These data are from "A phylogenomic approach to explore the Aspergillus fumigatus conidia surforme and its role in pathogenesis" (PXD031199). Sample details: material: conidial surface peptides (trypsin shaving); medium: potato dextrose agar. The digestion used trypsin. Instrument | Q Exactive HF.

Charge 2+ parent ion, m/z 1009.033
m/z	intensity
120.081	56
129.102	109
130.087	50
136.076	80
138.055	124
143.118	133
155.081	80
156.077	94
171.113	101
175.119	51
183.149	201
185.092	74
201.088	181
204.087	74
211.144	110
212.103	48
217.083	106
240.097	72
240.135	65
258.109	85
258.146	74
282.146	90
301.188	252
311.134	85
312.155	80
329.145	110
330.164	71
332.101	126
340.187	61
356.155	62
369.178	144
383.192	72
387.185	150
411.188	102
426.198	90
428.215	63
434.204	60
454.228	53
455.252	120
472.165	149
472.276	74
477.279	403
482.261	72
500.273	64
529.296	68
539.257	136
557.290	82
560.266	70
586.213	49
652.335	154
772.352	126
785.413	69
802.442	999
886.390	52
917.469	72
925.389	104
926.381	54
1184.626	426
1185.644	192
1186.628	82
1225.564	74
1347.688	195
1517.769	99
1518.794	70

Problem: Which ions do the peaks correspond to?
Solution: y1 175.12, y4 477.28, y7 802.44, y8 917.47, y11 1184.63, y12 1347.69, b2 171.11, b3 258.15, b4 387.19, b5 500.27, b6 557.29, y7-NH3 785.41, b3-H2O 240.14, b4-H2O 369.18, b5-H2O 482.26, a2 143.12, a5 472.28, a6 529.30, int(PL-CO) 183.15, int(PL) 211.14, int(SE) 217.08, int(VDP) 312.16, int(ISE) 330.16, int(PAVD) 383.19, imm. Y 136.08

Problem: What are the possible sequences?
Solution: GISELGIYPAVDPLDSKSR (99%)

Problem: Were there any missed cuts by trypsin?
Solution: Total missed: 1 (after K17).

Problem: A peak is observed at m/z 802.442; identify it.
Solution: The ion y7 accounts for m/z 802.442: the last 7 residues (PLDSKSR), charge 1+.